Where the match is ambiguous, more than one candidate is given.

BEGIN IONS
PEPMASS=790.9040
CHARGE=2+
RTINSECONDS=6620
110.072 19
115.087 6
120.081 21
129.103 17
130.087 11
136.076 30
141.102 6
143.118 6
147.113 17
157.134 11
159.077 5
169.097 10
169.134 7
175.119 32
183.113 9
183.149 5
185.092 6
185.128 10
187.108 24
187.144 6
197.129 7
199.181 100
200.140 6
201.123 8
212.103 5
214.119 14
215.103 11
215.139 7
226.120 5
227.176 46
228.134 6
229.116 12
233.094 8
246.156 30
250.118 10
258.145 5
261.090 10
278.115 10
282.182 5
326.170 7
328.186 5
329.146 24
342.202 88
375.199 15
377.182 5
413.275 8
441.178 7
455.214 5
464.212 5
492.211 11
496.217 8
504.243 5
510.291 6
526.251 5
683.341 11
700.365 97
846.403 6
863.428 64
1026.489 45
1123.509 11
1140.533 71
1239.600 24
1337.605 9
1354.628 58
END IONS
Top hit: IIDVNYYPVEEAR (confidence 99%)
Modifications: none
Calculated monoisotopic mass: 1579.7882 Da
Mass error: +3.3 ppm
Share of listed intensity explained: 77%
Bonds covered: 10 of 12
From protein: Ribonucleoside-diphosphate reductase large subunit (rnr-1, Q03604)
Neutral mass: 1579.793 Da
Stretches of unproven order: P8-V9
Annotation:
136.076,imm. Y
169.134,PV-CO internal
175.119,y1
187.108,DV-CO internal
197.129,PV internal
199.181,a2
214.119,VN internal
215.103,DV internal
227.176,b2
246.156,y2
250.118,NY-CO internal
278.115,NY internal
326.170,PVE internal
328.186,IDV internal
329.146,DVN internal
342.202,b3
375.199,y3
377.182,VNY internal
441.178,NYY internal
455.214,PVEE internal
492.211,DVNY internal
504.243,y4
526.251,PVEEA internal
683.341,y6-NH3
700.365,y6
846.403,y7-NH3
863.428,y7
1026.489,y8
1123.509,y9-NH3
1140.533,y9
1239.600,y10
1337.605,y11-NH3
1354.628,y11

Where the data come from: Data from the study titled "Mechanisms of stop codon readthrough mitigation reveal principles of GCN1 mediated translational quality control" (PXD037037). The study's record names Caenorhabditis elegans and Homo sapiens. The protein sample was treated with trypsin for digestion. Instrument: Q Exactive HF, HCD.